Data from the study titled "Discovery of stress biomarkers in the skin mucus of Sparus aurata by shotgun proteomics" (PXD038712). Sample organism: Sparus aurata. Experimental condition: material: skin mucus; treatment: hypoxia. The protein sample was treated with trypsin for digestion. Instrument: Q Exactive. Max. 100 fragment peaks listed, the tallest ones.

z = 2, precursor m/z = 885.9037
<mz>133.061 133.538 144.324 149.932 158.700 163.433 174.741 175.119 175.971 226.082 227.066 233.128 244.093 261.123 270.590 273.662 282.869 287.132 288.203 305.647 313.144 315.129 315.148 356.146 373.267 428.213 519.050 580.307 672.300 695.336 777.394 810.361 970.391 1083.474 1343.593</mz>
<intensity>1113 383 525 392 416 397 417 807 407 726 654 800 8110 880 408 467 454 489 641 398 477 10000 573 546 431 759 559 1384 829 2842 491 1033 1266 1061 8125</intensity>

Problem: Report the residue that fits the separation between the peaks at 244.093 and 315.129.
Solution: Observed 71.036, residue mass 71.037, matched to alanine (A).

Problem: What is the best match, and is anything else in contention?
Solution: {"DQAIPYIC[Carbamidomethyl]N[Deamidated]DYEIR": "confident"}

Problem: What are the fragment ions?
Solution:
315.129 → b3
1343.593 → y10
244.093 → b2
695.336 → y5
580.307 → y4
970.391 → y7
1083.474 → y8
810.361 → y6
261.123 → int. PY
672.300 → y10(2+)
175.119 → y1
233.128 → int. PY-CO
428.213 → b4
226.082 → b2-H2O
227.066 → b2-NH3
288.203 → y2
287.132 → a3

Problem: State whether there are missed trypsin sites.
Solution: No, none.